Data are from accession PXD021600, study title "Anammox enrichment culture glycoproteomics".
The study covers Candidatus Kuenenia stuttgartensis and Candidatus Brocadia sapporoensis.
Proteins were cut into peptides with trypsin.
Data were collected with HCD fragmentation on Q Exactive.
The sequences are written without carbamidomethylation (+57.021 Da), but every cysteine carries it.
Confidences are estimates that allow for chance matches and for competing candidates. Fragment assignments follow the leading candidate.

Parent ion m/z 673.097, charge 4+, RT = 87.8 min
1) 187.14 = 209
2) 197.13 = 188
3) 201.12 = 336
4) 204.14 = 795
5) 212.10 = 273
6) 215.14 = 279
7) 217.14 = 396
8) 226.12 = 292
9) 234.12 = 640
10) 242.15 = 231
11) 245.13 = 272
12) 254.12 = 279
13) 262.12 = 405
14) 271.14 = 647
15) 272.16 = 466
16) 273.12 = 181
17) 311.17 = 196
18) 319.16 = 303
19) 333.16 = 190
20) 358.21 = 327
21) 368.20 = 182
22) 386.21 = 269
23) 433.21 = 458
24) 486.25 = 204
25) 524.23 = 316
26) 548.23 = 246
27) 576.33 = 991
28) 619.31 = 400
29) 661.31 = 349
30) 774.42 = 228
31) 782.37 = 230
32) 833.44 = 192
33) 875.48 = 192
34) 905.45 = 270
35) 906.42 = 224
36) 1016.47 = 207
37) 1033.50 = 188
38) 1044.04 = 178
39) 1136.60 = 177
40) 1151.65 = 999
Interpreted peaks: 204.14 is y2 +GK | 319.16 is y3 +N[Deamidated] | 433.21 is y4 +N | 548.23 is y5 +D | 661.31 is y6 +L | 774.42 is y7 +I | 905.45 is y8 +M | 1033.50 is y9 +Q | 1044.04 is y19^2+ | 271.14 is b3 +NGV | 1016.47 is y9-17 | 254.12 is b3-17 | 226.12 is internal AGP | 333.16 is internal NFA
Likeliest peptide: NGVNFAGPAPRPLDHLQMILDNN[Deamidated]GK
Match confidence: probable
Not ruled out: none
Formula: C117H185N35O36S
Calculated mass: 2688.3442 Da
Explained intensity: 35%
Bond coverage: 10 of 24
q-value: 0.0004
Source protein: Similar to the Rieske Protein II of bc1 complex (qcrB, Q1Q5P2)
Measured neutral mass: 2688.359 Da